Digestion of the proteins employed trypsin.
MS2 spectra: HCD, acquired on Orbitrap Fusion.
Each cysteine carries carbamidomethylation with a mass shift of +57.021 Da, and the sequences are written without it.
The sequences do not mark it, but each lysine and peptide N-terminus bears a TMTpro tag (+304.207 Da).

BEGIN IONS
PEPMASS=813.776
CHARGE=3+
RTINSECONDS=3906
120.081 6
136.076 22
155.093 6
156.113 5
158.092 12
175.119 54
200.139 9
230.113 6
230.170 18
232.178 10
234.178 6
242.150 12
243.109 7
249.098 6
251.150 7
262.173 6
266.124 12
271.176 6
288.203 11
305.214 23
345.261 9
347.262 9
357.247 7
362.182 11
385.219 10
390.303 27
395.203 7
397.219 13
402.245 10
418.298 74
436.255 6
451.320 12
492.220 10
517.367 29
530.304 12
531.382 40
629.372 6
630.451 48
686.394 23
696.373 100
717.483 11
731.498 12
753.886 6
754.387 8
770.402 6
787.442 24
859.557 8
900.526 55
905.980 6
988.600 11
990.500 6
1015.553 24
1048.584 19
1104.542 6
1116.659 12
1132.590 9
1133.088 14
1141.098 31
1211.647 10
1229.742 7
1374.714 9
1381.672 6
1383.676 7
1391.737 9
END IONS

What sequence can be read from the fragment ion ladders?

Converting the precursor at m/z 813.776 (3+) to neutral mass gives 2438.306 Da.

y series | from C-terminus | start H2O + H+ (19.018):
y1 175.119: +156.101 = R
y2 288.203: +113.084 = L/I
y3 402.245: +114.042 = N
y4 530.304: +128.059 = Q
y5 629.372: +99.068 = V
y6 686.394: +57.022 = G
y7 787.442: +101.048 = T
y8 900.526: +113.084 = L/I
y9 1015.553: +115.027 = D
y ion 1391.737: +376.184 = residues not identified by this step
Gap between the last y ion and the whole peptide (MH+): 1047.58 = residues not identified by this step

b-ion series, N-terminus onward, starting at 1.007 (a proton):
b1 418.298: +417.291 = L/I with the terminal +304.21
b2 531.382: +113.084 = L/I
b3 630.451: +99.069 = V
b4 717.483: +87.032 = S
b ion 1048.584: +331.101 = residues not identified by this step
b ion 1211.647: +163.063 = Y

Between the cleavages of b 1211.647 and y 1015.553, by the precursor mass: 213.12 = possibly G + R, or N + V (order not shown)

Reading, N- to C-terminus: LLVS[gap 331.101]Y[gap 213.12]DLTGVQNLR (unresolved stretches are given as masses). L = Leu or Ile.

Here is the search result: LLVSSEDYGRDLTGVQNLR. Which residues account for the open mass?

331.101: SED, 331.102 by calculation
213.12: GR, 213.123 by calculation
Its calculated mass is 2438.309 Da, and the precursor gives 2438.306.

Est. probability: 99%
Peak assignments: 136.08 (imm. Y), 158.09 (y1-NH3), 175.12 (y1), 243.11 (int. QN), 271.18 (y2-NH3), 288.20 (y2), 305.21 (whole tag), 385.22 (y3-NH3), 390.30 (a1), 402.25 (y3), 418.30 (b1), 492.22 (int. DYGR), 530.30 (y4), 531.38 (b2), 629.37 (y5), 630.45 (b3), 686.39 (y6), 696.37 (y12^2), 717.48 (b4), 753.89 (y13^2), 754.39 (y13^2 M+1), 770.40 (b11^2), 787.44 (y7), 900.53 (y8), 905.98 (b14^2), 1015.55 (y9), 1048.58 (b7), 1211.65 (b8), 1374.71 (y12-NH3), 1391.74 (y12)